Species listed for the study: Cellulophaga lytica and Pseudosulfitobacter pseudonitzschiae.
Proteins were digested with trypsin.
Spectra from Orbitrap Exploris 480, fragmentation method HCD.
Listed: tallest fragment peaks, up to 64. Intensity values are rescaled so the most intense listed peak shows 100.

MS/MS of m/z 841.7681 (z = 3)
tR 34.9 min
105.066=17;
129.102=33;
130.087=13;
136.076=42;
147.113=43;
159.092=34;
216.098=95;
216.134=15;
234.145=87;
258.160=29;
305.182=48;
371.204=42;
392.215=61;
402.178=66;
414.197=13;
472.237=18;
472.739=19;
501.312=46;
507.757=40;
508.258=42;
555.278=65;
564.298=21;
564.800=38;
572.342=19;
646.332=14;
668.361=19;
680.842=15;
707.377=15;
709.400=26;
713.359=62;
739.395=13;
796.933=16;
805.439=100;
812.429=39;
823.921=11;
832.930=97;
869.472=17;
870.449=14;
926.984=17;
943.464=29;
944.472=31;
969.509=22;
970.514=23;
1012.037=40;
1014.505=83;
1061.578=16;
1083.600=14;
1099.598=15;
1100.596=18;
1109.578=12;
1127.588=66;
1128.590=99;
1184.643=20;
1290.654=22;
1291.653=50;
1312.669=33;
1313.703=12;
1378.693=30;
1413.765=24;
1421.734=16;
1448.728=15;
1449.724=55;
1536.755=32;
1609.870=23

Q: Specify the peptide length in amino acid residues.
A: 24 residues long.

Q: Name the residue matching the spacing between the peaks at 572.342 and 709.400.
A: The peaks are 137.058 apart, matching histidine (H) with residue mass 137.059.

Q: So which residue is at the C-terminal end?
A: K = lysine.

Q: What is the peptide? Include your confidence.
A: SQWVGLDGAPVTQTFNIHAPVSAK
Conf.: very likely, 90%
Other candidates: n/a

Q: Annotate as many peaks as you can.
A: 147.113 -> y_1, 305.182 -> y_3, 572.342 -> y_6, 709.400 -> y_7, 1083.600 -> y_10, 1184.643 -> y_11, 1413.765 -> y_13, 707.377 -> y_13²⁺, 1609.870 -> y_15, 805.439 -> y_15²⁺, 869.472 -> y_17²⁺, 926.984 -> y_18²⁺, 1012.037 -> y_20²⁺, 1061.578 -> y_21²⁺, 216.098 -> b_2, 402.178 -> b_3, 129.102 -> y_1-H2O, 130.087 -> y_1-NH3, 796.933 -> y_15-NH3²⁺, 159.092 -> Imm-W
Likely also present: RVDLNDVMAIYSASK, charge 2, m/z 841.44; its peaks: 234.145 -> y_2, 371.204 -> b_3, 392.215 -> y_4, 555.278 -> y_5, 668.361 -> y_6, 713.359 -> b_6, 739.395 -> y_7, 812.429 -> b_7, 943.464 -> b_8, 969.509 -> y_9, 1014.505 -> b_9, 1127.588 -> b_10, 1290.654 -> b_11, 1448.728 -> b_13